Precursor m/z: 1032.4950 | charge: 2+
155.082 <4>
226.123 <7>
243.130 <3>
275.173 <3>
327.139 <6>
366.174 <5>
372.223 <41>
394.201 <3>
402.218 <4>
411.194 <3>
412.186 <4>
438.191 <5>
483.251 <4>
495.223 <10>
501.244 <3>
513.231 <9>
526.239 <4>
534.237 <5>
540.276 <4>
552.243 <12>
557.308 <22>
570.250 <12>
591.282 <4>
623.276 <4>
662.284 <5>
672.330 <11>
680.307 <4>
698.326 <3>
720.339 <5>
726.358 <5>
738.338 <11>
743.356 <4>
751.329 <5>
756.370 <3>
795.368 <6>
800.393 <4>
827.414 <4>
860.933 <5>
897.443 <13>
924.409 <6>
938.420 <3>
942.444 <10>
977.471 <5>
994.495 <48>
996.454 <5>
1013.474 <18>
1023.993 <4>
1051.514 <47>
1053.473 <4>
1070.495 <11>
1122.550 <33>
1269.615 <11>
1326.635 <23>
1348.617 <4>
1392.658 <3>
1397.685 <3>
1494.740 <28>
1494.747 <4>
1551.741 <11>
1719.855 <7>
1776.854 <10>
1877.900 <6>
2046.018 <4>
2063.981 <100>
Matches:
* GETGPAGPAGFAGPPGADGQPGAK, probability 99%
Modified residues: none
Precursor error: +2.2 ppm
Explained intensity: 83%
Bonds covered: 18 of 23
Neutral mass: 2062.975 Da
Residues the ladder does not order: G1-E2, P5-A6, G19-Q20, G22-K24
Fragment annotation:
155.082 <4> = int GP
226.123 <7> = ?
243.130 <3> = ?
275.173 <3> = y3
327.139 <6> = ?
366.174 <5> = ?
372.223 <41> = y4
394.201 <3> = ?
402.218 <4> = ?
411.194 <3> = ?
412.186 <4> = ?
438.191 <5> = ?
483.251 <4> = y5-NH3
495.223 <10> = b6-H2O
501.244 <3> = int PAGFAG
513.231 <9> = b6
526.239 <4> = ?
534.237 <5> = ?
540.276 <4> = y6-NH3
552.243 <12> = b7-H2O
557.308 <22> = y6
570.250 <12> = b7
591.282 <4> = ?
623.276 <4> = ?
662.284 <5> = ?
672.330 <11> = y7
680.307 <4> = ?
698.326 <3> = ?
720.339 <5> = b9-H2O
726.358 <5> = ?
738.338 <11> = b9
743.356 <4> = y8
751.329 <5> = ?
756.370 <3> = ?
795.368 <6> = b10
800.393 <4> = y9
827.414 <4> = ?
860.933 <5> = ?
897.443 <13> = y10
924.409 <6> = b11-H2O
938.420 <3> = ?
942.444 <10> = b11
977.471 <5> = y11-NH3
994.495 <48> = y11
996.454 <5> = ?
1013.474 <18> = b12
1023.993 <4> = p-NH3^2
1051.514 <47> = y12
1053.473 <4> = ?
1070.495 <11> = b13
1122.550 <33> = y13
1269.615 <11> = y14
1326.635 <23> = y15
1348.617 <4> = ?
1392.658 <3> = b17
1397.685 <3> = y16
1494.740 <28> = y17
1494.747 <4> = ?
1551.741 <11> = y18
1719.855 <7> = y20
1776.854 <10> = y21
1877.900 <6> = y22
2046.018 <4> = ?
2063.981 <100> = p

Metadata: The sample was taken from Dicentrarchus labrax. Sample details: run type: pooled QC. The digesting enzyme was trypsin. Mass spectrometer used: TripleTOF 5600.